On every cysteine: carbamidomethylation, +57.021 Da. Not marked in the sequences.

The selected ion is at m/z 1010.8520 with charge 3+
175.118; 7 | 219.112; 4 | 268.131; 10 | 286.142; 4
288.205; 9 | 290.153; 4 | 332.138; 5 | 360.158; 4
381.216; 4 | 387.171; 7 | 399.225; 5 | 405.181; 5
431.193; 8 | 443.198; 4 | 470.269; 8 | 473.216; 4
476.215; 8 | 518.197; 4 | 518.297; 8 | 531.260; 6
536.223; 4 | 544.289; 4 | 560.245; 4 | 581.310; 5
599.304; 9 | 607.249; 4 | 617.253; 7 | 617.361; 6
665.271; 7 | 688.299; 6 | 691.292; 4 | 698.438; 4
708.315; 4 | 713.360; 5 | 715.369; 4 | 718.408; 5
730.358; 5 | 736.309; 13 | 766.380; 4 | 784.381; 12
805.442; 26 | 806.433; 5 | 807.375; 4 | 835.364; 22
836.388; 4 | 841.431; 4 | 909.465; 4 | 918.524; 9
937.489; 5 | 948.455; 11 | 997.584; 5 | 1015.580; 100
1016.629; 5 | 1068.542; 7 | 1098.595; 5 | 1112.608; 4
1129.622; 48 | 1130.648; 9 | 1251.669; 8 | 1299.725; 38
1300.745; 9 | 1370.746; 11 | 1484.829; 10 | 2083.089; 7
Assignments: {"175.118": "y1 +R", "288.205": "y2 +L", "518.297": "y4 +TE", "617.361": "y5 +V", "718.408": "y6 +T", "805.442": "y7 +S", "918.524": "y8 +I", "1015.580": "y9 +P", "1129.622": "y10 +N", "1299.725": "y12 +GL", "1370.746": "y13 +A", "1484.829": "y14 +N", "2083.089": "y20", "1098.595": "y21^2 +I", "219.112": "b2 +AF", "290.153": "b3 +A", "405.181": "b4 +D", "476.215": "b5 +A", "607.249": "b6 +M", "736.309": "b7 +E", "835.364": "b8 +V", "948.455": "b9 +I", "997.584": "y9-18", "1112.608": "y10-17", "387.171": "b4-18", "807.375": "a8", "268.131": "int. PST-18", "286.142": "int. PST", "360.158": "int. MEV", "399.225": "int. IPST", "431.193": "int. AMEV", "599.304": "int. PSTLAE"}
Top hit: AFADAMEVIPSTLAENAGLNPISTVTELR [99%]
Chemical formula: C132H216N34O45S | Theoretical neutral mass: 3029.5380 Da | Precursor error: -1.2 ppm | Cleavages seen: 20 of 28 | From protein: T-complex protein 1 subunit delta (CCT4, A0A8D0KG77) | Residues: 453-481 | Organism: Sus scrofa

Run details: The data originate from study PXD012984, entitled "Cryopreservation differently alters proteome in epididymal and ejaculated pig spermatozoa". Sampled organism(s): Sus scrofa domesticus. The study compares the proteome of fresh and frozen-thawed boar spermatozoa taken from the cauda epididymis and from the ejaculate of the same boars, which differ in how well they survive freezing. Four sperm sources (fresh and frozen-thawed, epididymal and ejaculated) were quantified by SWATH with three technical replicates each. Sample details: material: spermatozoa. The digest was prepared with trypsin. Data were collected on TripleTOF 5600.